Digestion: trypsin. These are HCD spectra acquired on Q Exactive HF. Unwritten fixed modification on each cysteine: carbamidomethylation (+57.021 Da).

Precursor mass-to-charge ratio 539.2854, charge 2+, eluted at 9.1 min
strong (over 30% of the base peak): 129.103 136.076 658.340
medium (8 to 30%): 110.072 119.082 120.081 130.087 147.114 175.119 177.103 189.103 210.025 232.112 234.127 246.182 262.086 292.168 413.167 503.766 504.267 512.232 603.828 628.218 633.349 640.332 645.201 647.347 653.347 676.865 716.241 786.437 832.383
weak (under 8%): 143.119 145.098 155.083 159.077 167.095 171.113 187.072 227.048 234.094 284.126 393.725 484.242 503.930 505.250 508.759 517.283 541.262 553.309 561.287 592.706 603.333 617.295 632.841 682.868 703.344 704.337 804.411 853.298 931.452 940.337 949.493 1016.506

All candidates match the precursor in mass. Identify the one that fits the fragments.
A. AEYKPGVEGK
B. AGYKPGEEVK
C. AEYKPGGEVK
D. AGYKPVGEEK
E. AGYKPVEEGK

AGYKPGEEVK, option B.

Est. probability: 0.99
Peak labels:
- y1-H2O, 129.103
- y1-NH3, 130.087
- Y immonium, 136.076
- y1, 147.114
- y2, 246.182
- internal PGE, 284.126
- y7++, 393.725
- internal PGEE, 413.167
- y9++, 503.766
- y4, 504.267
- internal PGEEV, 512.232
- b5, 517.283
- y5, 561.287
- y6-H2O, 640.332
- y6, 658.340
- b7, 703.344
- y7, 786.437
- b8, 832.383
- b9, 931.452
- y8, 949.493